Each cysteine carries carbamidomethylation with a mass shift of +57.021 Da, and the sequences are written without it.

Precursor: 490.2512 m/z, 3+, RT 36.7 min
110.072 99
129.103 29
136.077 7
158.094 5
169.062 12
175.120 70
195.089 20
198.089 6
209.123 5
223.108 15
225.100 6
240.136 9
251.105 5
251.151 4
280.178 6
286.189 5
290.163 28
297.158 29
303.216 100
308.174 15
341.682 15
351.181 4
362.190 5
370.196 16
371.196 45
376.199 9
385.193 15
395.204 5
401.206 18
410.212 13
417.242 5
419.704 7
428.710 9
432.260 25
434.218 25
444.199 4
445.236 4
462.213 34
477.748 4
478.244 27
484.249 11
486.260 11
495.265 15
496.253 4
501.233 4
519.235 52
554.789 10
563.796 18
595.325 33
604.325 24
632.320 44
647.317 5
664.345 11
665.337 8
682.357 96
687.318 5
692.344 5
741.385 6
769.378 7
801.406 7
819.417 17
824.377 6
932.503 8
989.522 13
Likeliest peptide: EGGVHGLHSYEKR
How sure: near certain
Elemental formula: C63H97N21O20
Matched intensity: 74%
Backbone bonds with an ion: 9 of 12
Taxon: Homo sapiens
Precursor neutral mass: 1467.732 Da
Order not fixed by the main ion series: E1-V4
Peak assignments: 175.12: y1; 303.22: y2; 432.26: y3; 595.33: y4; 682.36: y5; 341.68: y5^2+; 819.42: y6; 410.21: y6^2+; 932.50: y7; 989.52: y8; 495.27: y8^2+; 563.80: y9^2+; 158.09: y1-17; 286.19: y2-17; 664.35: y5-18; 801.41: y6-18; 401.21: y6-18^2+; 486.26: y8-18^2+; 554.79: y9-18^2+; 604.33: y10-18^2+; 169.06: b2-18; 462.21: b5-18; 519.24: b6-18; 632.32: b7-18; 769.38: b8-18; 385.19: b8-18^2+; 428.71: b9-18^2+; 484.25: p-18^3+; 195.09: internal-HG; 223.11: internal-SY-28; 225.10: internal-HS; 251.11: internal-SY; 251.15: internal-LH; 308.17: internal-HGL; 351.18: internal-GGVH; 395.20: internal-GLHS; 445.24: internal-HGLH; 110.07: immonium H; 136.08: immonium Y

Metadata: This one is from Homo sapiens. For these spectra the fragmentation method was HCD.